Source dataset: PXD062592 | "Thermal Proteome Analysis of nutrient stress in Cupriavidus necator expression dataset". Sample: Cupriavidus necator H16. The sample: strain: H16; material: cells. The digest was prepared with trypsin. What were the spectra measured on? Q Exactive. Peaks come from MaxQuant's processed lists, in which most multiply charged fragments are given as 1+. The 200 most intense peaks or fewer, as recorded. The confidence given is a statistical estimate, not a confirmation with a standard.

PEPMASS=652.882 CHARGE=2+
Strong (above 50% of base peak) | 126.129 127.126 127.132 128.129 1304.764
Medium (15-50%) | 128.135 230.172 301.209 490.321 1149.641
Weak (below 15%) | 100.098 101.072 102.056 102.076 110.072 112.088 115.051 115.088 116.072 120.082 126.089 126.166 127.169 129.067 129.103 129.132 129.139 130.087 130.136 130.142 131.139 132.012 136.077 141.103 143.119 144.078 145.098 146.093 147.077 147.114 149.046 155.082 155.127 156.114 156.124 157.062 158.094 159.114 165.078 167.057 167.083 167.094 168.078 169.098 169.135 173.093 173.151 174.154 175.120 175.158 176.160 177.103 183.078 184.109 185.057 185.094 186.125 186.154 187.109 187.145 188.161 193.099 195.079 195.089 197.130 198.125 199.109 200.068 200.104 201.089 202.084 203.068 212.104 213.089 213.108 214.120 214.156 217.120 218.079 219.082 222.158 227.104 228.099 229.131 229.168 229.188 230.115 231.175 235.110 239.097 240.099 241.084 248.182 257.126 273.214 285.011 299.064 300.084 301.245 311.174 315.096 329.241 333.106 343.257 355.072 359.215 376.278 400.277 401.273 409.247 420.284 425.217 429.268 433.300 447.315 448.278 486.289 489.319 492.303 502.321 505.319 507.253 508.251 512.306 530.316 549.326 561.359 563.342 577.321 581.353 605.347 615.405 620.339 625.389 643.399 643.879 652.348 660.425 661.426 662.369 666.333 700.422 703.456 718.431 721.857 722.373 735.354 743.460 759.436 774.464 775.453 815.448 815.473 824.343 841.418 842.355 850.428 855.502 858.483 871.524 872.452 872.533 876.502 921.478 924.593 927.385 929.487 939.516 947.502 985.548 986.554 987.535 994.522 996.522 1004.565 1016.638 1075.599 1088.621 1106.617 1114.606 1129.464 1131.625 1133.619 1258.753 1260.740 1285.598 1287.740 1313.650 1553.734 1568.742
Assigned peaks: 376.28 y1 +K(tmt), 433.30 y2 +G, 490.32 y3 +G, 605.35 y4 +D, 662.37 y5 +G, 775.45 y6 +I, 876.50 y7 +T, 1004.57 y8 +Q, 301.21 b1 +(tmt)-A, 429.27 b2 +Q, 530.32 b3 +T, 643.40 b4 +I, 700.42 b5 +G, 815.45 b6 +D, 929.49 b8 +GG, 986.55 y8-18, 987.54 y8-17, 512.31 b3-18, 625.39 b4-18, 273.21 a1, 401.27 a2, 502.32 a3, 615.41 a4, 643.88 p-18^2, 1304.76 p, 101.07 Q immonium, 230.17 intact tag, 126.13 tag reporter, 127.13 tag reporter, 127.13 tag reporter, 128.13 tag reporter, 128.14 tag reporter, 129.13 tag reporter, 129.14 tag reporter, 130.14 tag reporter, 130.14 tag reporter, 131.14 tag reporter, 102.08 Q immonium+i, 231.18 intact tag+i
Top hit: (tmt)-AQTIGDGGK(tmt)
Confidence in the match: confident
Modifications: a TMT 6/10/11-plex tag on the N-terminus and a TMT 6/10/11-plex tag on K9
Chemical formula: C50[13C]8H99N13[15N]2O18
Matched intensity: 75%
Protein match: Negative regulator of sigma24 activity (rseB, Q0K8M7)
Measured neutral mass: 1303.749 Da
Order not fixed by the main ion series: none